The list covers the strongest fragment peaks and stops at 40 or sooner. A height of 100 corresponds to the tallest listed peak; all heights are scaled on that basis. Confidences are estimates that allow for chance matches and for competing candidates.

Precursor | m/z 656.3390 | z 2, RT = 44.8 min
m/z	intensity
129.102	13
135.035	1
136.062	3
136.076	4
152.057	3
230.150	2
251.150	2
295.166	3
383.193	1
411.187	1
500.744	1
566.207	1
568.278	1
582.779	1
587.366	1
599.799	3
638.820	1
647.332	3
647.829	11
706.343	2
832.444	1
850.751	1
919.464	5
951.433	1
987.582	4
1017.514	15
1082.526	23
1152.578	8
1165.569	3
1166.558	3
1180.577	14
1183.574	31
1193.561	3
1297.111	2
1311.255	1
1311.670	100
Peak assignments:
m/z 295.17: y2
m/z 706.34: y6
m/z 919.46: y8
m/z 1082.53: y9
m/z 1183.57: y10
m/z 230.15: b2
m/z 1017.51: b9
m/z 1180.58: b10
m/z 1165.57: y10-H2O
m/z 1166.56: y10-NH3
m/z 500.74: b9-NH3 2+
m/z 1152.58: a10
m/z 647.33: prec-H2O 2+
m/z 647.83: prec-NH3 2+
m/z 1311.67: prec
m/z 136.08: Imm-Y
Sequence: KTYGRPEGQYL, high
Monoisotopic mass: 1310.6619 Da
Protein: Laminin subunit gamma-3 (LAMC3, Q9Y6N6)
Neutral mass: 1310.663 Da
Order not fixed by the main ion series: G4-R5, P6-Q9

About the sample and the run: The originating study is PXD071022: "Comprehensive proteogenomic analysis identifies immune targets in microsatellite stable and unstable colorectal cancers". The sample was taken from Homo sapiens. No enzymatic digestion preceded the measurement of these peptides. The mass spectrometer was Orbitrap Ascend.